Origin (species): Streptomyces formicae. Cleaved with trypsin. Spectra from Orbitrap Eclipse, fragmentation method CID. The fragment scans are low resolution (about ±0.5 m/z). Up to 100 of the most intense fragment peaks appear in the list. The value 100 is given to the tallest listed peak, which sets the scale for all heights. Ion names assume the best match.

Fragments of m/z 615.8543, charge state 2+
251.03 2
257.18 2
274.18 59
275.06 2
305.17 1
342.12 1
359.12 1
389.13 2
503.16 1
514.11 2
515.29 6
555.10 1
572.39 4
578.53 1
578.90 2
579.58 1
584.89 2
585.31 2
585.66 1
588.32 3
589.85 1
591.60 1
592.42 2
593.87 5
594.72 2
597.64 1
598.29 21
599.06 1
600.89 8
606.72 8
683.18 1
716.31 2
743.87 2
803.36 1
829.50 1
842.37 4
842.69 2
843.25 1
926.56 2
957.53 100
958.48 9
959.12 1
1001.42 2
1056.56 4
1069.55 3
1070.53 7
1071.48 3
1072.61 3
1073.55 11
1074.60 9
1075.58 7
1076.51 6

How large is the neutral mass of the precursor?
The expression (m/z − 1.00728) × 2 evaluates to 1229.694 Da.

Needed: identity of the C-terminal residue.
Arginine, written R.

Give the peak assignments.
- y2 +VR, 274.18
- y3 +D, 389.13
- b2 +(tmtpro)-PL, 515.29
- b5 +TPE, 842.37
- b6 +D, 957.53
- b7 +V, 1056.56
- y2-NH3, 257.18
- a3, 588.32
- y5-NH3 or b3-H2O, 598.29
- parent-H2O^2, 606.72
- b6 iso1, 958.48

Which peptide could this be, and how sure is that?
(tmtpro)-PLTPEDVR (confident)

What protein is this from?
Cell wall synthesis protein Wag31 (KY5_2057c, A0A291Q6F7), residues 2 to 9; number of other genes with the same peptide: 1.

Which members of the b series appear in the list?
b2, b5, b6 and b7.

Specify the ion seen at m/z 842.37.
m/z 842.37, ion b5, the first 5 residues (PLTPE), charge 1+.